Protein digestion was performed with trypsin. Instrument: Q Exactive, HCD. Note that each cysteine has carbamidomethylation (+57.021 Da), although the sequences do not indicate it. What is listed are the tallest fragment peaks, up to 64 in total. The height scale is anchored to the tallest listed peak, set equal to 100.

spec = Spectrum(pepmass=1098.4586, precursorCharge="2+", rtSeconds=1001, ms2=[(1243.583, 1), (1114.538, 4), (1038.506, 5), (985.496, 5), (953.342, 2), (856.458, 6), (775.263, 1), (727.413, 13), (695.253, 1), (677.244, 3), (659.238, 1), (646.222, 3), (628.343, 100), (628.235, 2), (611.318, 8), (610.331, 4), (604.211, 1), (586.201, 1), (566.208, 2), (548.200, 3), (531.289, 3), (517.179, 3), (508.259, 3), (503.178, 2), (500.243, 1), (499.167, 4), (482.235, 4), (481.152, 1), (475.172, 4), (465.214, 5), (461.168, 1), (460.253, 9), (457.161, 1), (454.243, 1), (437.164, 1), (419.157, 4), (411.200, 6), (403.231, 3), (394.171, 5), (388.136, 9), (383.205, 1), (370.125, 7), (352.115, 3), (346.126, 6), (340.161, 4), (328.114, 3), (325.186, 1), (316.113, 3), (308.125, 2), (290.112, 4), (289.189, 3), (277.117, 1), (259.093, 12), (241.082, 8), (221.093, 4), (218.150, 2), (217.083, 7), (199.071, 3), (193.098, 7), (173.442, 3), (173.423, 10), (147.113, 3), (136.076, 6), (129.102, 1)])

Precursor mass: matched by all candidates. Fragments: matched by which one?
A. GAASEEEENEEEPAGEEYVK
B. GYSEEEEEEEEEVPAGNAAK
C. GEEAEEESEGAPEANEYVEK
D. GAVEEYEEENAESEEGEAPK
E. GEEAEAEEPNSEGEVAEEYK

The answer is B, GYSEEEEEEEEEVPAGNAAK. How many b and y ions match? 1 for A, 18 for B, 2 for C, 1 for D and 2 for E.

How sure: secure
Explained peaks:
147.113: y1
218.150: y2
289.189: y3
403.231: y4
460.253: y5
531.289: y6
628.343: y7
727.413: y8
856.458: y9
985.496: y10
1114.538: y11
1243.583: y12
221.093: b2
308.125: b3
437.164: b4
566.208: b5
695.253: b6
953.342: b8
129.102: y1-H2O
611.318: y7-NH3
290.112: b3-H2O
419.157: b4-H2O
548.200: b5-H2O
677.244: b6-H2O
193.098: a2
199.071: int(SE-H2O)
217.083: int(SE)
241.082: int(EE-H2O)
259.093: int(EE)
325.186: int(VPAG)
328.114: int(SEE-H2O)
340.161: int(PAGN)
346.126: int(SEE)
370.125: int(EEE-H2O)
388.136: int(EEE)
411.200: int(PAGNA)
475.172: int(SEEE)
482.235: int(PAGNAA)
517.179: int(EEEE)
136.076: imm Y